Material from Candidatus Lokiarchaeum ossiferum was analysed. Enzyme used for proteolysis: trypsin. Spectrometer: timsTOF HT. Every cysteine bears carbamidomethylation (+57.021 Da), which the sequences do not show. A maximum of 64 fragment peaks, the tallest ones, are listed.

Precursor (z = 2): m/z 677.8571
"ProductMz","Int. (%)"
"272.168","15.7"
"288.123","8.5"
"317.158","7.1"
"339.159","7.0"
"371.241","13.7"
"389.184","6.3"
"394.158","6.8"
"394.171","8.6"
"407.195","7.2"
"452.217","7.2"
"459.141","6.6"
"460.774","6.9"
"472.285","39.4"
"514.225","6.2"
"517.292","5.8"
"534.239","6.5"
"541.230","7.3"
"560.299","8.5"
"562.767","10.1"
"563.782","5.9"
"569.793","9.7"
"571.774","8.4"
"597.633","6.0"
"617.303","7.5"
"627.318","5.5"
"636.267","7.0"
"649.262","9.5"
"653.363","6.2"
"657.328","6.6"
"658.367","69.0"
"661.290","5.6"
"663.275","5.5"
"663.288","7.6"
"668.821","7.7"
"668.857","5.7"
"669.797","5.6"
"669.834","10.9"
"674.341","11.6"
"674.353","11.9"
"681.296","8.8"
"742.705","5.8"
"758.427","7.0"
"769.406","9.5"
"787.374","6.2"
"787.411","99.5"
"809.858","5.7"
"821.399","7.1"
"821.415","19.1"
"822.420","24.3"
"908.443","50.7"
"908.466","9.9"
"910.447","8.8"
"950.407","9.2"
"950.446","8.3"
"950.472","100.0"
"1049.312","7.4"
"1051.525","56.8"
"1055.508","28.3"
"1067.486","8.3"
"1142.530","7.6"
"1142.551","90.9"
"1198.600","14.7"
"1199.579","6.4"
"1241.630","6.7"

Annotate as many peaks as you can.
1142.551 [y10], 908.443 [y8], 1055.508 [y9], 821.415 [y7], 674.341 [y6], 562.767 [y10-H2O²⁺], 560.299 [y5], 571.774 [y10²⁺], 1241.630 [y11], 657.328 [y6-NH3], 668.857 [parent-H2O²⁺]

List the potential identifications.
* LVSFSFNGNEIK [0.99]

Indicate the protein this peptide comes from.
Ferredoxin--NADP reductase (NEF87_004805, A0ABY6HYA4), residues 19 to 30.